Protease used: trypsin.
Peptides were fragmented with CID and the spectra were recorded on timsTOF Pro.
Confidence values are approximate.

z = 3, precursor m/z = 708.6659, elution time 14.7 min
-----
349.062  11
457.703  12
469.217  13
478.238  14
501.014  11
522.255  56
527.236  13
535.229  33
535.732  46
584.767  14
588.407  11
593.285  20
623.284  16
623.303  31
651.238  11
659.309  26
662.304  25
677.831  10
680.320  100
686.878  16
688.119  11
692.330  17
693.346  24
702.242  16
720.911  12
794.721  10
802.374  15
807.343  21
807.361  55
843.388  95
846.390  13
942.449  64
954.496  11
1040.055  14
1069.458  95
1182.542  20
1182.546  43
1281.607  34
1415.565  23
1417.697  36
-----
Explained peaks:
  522.255 y4
  623.303 y5 +T
  680.320 y6 +G
  843.388 y7 +Y
  942.449 y8 +V
  659.309 y11 2+ +FDI
  692.330 b6
  807.361 b7 +D
  1069.458 b9 +FD
  535.229 b9 2+
  1182.542 b10 +I
  1281.607 b11 +V
  662.304 y6-H2O
Likeliest peptide: GREYSVDFDIVYGTPDYK, probability 90%
Molecular formula: C97H138N22O32
Calculated monoisotopic mass: 2122.9848 Da
Explained intensity: 58%
Bonds covered: 8 of 17
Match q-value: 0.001
Measured neutral mass: 2122.976 Da